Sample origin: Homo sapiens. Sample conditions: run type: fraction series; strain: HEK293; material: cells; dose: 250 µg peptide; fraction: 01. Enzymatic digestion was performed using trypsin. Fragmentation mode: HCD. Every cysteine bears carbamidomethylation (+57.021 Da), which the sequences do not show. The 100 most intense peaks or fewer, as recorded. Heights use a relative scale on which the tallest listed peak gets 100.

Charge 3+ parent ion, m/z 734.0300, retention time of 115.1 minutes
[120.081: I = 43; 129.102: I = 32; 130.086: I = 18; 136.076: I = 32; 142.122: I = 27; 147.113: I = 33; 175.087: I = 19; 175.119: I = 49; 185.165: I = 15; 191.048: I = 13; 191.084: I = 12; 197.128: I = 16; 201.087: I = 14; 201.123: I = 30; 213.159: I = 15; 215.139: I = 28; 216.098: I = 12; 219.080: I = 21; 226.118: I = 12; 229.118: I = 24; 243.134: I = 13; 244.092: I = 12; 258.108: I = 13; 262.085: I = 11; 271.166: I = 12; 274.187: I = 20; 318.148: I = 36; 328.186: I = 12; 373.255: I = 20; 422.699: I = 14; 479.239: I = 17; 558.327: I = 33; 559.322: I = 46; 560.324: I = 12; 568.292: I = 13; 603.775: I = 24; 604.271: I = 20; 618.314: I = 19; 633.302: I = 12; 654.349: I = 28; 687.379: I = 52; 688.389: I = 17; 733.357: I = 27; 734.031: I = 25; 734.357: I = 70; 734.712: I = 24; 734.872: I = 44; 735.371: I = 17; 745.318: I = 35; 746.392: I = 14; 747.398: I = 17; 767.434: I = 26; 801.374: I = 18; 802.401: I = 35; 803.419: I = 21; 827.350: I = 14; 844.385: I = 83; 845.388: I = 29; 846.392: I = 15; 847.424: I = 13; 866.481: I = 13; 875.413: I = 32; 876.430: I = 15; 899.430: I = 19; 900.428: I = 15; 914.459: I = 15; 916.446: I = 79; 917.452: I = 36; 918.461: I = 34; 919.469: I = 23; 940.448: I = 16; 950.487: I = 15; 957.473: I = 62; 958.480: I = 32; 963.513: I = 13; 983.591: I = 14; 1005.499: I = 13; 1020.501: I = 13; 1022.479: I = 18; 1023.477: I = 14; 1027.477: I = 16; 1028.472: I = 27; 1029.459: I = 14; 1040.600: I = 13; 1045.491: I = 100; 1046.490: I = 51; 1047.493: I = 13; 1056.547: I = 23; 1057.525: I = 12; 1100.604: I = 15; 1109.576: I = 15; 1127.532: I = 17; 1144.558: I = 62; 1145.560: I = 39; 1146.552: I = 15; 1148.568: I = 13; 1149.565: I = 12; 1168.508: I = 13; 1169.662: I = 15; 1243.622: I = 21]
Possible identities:
* [+43.0058]-M[+15.9949]AKPEEVLVVENDQGEVVR (confidence 99%)
Mods: carbamylation on the N-terminus and oxidation on M1
Mass error: -7.3 ppm
Matched intensity: 51%
Cleavages seen: 14 of 18
Precursor neutral mass: 2199.068 Da
Order not shown by the fragments: K3-E6, G15-E16
Explained peaks: 175.119 [y1]; 185.165 [int(VL-CO)]; 191.048 [b1]; 201.123 [int(EV-CO)]; 213.159 [int(VL)]; 216.098 [int(EN-CO)]; 229.118 [int(EV)]; 244.092 [int(EN)]; 262.085 [b2]; 274.187 [y2]; 328.186 [int(VVE)]; 373.255 [y3]; 422.699 [b7++]; 479.239 [b8++]; 559.322 [y5]; 560.324 [y5 isotope]; 687.379 [y6]; 734.031 [p+++]; 745.318 [b6]; 802.401 [y7]; 844.385 [b7]; 845.388 [b7 isotope]; 846.392 [b7 2nd isotope]; 916.446 [y8]; 917.452 [y8 isotope]; 918.461 [y8 2nd isotope]; 919.469 [y8 3rd isotope]; 940.448 [b8-NH3]; 957.473 [b8]; 958.480 [b8 isotope]; 1027.477 [y9-H2O]; 1028.472 [y9-NH3]; 1045.491 [y9]; 1046.490 [y9 isotope]; 1047.493 [y9 2nd isotope]; 1056.547 [b9]; 1127.532 [y10-NH3]; 1144.558 [y10]; 1145.560 [y10 isotope]; 1243.622 [y11]